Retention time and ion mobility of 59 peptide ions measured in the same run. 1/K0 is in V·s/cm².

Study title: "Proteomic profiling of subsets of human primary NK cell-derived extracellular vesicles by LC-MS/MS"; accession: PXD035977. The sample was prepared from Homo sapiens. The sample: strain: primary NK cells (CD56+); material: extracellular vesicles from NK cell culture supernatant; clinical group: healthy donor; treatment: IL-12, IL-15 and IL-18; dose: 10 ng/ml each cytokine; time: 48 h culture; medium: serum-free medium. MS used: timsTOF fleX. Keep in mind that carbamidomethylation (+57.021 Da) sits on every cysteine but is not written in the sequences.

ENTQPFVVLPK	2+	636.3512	28.4	0.912
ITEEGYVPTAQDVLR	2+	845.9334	30.1	1.050
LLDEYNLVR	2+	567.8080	28.0	0.874
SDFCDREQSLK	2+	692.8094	10.2	0.945
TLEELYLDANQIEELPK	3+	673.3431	46.2	0.908
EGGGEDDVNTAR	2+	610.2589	7.8	0.878
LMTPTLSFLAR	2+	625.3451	41.5	0.941
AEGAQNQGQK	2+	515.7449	8.6	0.864
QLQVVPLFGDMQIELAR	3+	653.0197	55.4	0.891
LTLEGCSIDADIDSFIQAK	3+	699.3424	50.5	0.944
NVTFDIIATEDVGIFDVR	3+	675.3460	56.0	0.937
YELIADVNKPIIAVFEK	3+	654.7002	44.9	0.864
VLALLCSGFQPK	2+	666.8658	34.5	0.967
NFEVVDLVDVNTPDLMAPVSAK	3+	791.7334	54.9	0.884
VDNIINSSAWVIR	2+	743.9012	37.9	1.006
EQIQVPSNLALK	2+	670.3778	28.6	0.957
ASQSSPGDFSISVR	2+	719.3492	23.0	0.961
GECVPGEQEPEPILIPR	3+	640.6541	31.6	0.894
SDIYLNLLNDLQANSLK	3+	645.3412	54.2	0.894
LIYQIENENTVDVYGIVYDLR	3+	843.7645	53.8	1.078
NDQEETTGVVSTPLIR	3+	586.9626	26.9	0.893
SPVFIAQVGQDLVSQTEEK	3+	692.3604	43.9	0.955
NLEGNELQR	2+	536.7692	10.6	0.861
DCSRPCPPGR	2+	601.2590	7.6	0.876
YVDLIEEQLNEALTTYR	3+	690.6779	53.0	0.928
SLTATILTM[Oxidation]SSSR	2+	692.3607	30.3	0.972
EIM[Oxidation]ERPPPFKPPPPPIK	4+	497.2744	22.4	0.862
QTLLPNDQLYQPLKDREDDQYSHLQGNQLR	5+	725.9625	29.3	0.966
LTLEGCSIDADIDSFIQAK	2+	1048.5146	50.5	1.170
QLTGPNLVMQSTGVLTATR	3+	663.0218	38.8	0.954
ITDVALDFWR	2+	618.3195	42.1	0.909
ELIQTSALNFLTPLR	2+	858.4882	52.0	1.087
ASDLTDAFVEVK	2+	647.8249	30.1	0.940
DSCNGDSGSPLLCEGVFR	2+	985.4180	34.6	1.120
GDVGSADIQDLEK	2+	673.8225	21.2	0.977
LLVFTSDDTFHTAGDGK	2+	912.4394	29.3	1.163
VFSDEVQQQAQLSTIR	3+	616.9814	26.8	0.867
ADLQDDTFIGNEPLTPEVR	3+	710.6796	37.5	0.882
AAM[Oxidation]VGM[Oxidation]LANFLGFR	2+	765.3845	44.9	1.030
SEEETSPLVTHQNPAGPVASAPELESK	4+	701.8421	25.1	0.972
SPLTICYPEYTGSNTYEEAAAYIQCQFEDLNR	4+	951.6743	58.1	1.110
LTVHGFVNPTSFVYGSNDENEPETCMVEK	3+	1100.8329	38.4	1.061
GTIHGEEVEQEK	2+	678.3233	7.9	0.976
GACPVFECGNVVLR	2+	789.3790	29.1	1.004
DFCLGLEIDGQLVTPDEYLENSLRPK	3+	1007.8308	56.6	1.071
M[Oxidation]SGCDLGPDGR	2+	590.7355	8.9	0.865
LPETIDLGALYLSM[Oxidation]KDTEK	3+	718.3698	38.8	0.991
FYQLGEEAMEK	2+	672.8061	23.6	0.962
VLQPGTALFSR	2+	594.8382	27.4	0.901
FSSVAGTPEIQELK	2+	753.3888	27.0	0.990
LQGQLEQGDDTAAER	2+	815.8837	11.7	1.043
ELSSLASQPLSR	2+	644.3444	21.5	0.939
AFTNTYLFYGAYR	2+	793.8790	36.3	1.034
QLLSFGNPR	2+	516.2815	23.5	0.864
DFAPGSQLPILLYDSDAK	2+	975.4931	49.7	1.156
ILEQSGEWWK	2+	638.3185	28.6	0.919
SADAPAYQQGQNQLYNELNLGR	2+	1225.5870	33.6	1.251
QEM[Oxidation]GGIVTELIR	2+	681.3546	30.7	0.957
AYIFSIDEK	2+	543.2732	28.2	0.859